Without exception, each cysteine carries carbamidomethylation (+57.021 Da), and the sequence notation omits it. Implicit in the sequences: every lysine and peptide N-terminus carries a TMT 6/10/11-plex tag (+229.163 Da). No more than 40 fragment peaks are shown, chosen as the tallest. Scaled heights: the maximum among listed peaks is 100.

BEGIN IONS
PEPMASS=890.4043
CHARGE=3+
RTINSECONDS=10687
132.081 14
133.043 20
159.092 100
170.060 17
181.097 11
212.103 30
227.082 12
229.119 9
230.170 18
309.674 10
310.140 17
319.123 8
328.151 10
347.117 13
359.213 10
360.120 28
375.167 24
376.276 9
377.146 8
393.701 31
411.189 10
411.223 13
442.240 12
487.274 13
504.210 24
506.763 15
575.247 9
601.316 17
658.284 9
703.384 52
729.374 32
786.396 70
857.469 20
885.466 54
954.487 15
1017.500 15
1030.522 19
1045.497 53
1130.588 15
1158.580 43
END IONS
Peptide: EQGGQGVCLPNYEATCWLWGD
Certainty: 90%
Theoretical neutral mass: 2668.1889 Da
Precursor mass error: +0.8 ppm
Share of listed intensity explained: 66%
Bonds covered: 9 of 20
Protein match: IgGFc-binding protein (FCGBP, Q9Y6R7)
Order not shown by the fragments: P10-L18, W19-D21
Ion assignments:
C(cam) immonium	133.04
W immonium	159.09
PN internal	212.10
tag ion	230.17
CW-CO internal	319.12
CW internal	347.12
b1	359.21
PNY internal	375.17
y3	377.15
b2	487.27
PNYE internal	504.21
PNYEA internal	575.25
b4	601.32
b5	729.37
b6	786.40
a7	857.47
b7	885.47
a8	1017.50
b8	1045.50
a9	1130.59
b9	1158.58

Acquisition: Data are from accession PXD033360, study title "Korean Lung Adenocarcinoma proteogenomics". organism=Homo sapiens. Experimental condition: material: lung tissue; clinical group: never-smoker lung adenocarcinoma without EGFR or ALK alteration; extract: tryptic peptides, high-pH reversed-phase fraction, global proteome; fraction: 6. Enzymatic digestion was performed using trypsin. Recorded with HCD fragmentation (instrument: Q Exactive).